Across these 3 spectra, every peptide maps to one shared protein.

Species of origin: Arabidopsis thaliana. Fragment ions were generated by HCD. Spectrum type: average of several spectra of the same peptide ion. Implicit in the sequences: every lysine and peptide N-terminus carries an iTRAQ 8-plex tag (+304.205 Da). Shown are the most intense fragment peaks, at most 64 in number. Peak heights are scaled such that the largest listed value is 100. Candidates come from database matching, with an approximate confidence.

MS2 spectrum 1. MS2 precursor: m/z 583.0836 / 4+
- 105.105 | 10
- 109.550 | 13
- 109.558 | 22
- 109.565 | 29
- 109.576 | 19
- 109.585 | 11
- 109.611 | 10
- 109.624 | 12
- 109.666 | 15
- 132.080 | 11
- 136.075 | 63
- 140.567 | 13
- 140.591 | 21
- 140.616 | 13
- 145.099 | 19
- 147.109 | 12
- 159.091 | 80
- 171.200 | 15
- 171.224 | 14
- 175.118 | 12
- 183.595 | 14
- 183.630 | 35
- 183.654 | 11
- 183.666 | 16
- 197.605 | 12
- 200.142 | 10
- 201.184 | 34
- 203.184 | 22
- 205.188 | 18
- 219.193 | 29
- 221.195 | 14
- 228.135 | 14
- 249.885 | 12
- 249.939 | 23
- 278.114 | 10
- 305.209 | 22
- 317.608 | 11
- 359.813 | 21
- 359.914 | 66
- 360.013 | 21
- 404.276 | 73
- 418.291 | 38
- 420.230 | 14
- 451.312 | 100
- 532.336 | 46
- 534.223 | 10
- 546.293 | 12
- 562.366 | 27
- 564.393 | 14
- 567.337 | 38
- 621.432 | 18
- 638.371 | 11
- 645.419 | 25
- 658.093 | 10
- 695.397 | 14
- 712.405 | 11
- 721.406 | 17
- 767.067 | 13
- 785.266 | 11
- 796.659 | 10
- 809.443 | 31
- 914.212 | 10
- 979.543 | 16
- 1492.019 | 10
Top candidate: VYAGNLGWNLTSQGLK - high
Identified fragments: imm Y = 136.075 | imm W = 159.091 | cleaved tag = 305.209 | b1 = 404.276 | y1 = 451.312 | y2 = 564.393 | b2 = 567.337 | b3 = 638.371 | b4 = 695.397 | b5 = 809.443 | b7 = 979.543

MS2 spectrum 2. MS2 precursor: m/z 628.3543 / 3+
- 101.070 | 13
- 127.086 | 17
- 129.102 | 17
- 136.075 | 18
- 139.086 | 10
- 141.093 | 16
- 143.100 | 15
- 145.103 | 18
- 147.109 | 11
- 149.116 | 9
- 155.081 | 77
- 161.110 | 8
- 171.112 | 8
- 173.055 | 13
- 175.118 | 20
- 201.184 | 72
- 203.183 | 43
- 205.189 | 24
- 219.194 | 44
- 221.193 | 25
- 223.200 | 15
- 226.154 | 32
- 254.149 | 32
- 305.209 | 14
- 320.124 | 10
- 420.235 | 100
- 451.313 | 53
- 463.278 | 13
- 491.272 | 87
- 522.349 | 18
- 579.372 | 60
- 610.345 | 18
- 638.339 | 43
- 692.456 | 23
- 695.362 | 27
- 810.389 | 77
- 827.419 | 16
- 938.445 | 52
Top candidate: DAFGDQPGVLGAK - high
Identified fragments: imm Q = 101.070 | int(PG-CO) = 127.086 | int(PG) = 155.081 | int(LG) = 171.112 | int(GD) = 173.055 | int(PGV) = 254.149 | cleaved tag = 305.209 | int(FGD) = 320.124 | b1 = 420.235 | y1 = 451.313 | a2 = 463.278 | b2 = 491.272 | y2 = 522.349 | y3 = 579.372 | a3 = 610.345 | b3 = 638.339 | y4 = 692.456 | b4 = 695.362 | b5 = 810.389 | b6 = 938.445

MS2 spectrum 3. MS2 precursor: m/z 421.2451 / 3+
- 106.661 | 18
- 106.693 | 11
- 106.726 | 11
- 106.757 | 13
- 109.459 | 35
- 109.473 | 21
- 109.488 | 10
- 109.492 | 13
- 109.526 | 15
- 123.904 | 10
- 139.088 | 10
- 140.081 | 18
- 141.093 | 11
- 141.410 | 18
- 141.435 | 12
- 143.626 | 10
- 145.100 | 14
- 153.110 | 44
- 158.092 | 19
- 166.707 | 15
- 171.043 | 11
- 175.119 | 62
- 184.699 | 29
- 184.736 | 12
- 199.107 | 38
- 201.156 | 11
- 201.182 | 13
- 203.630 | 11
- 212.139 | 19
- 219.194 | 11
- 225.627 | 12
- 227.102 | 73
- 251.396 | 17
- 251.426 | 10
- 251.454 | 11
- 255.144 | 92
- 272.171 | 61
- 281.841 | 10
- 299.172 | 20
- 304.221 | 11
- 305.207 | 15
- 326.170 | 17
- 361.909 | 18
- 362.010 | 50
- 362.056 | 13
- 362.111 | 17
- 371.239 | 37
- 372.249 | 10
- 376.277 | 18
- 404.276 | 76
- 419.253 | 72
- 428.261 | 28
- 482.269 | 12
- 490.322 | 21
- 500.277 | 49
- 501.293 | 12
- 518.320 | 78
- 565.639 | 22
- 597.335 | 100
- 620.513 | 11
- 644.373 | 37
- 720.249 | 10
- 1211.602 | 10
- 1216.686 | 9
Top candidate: VNFPEVPR - high
Identified fragments: y1-NH3 = 158.092 | y1 = 175.119 | int(PE-CO) = 199.107 | int(PE) = 227.102 | y2-NH3 = 255.144 | y2 = 272.171 | y5^2 = 299.172 | cleaved tag = 305.207 | int(PEV) = 326.170 | y3 = 371.239 | y3 iso1 = 372.249 | b1 = 404.276 | y4-H2O = 482.269 | a2 = 490.322 | y4 = 500.277 | b2-NH3 = 501.293 | b2 = 518.320 | y5 = 597.335

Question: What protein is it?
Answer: RNA-binding protein CP33, chloroplastic (CP33, Q39061).

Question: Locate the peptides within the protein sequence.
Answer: VNFPEVPR (189-196), VYAGNLGWNLTSQGLK (221-236), DAFGDQPGVLGAK (237-249).

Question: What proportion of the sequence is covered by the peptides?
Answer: That is 37 of 329 residues, so 11%.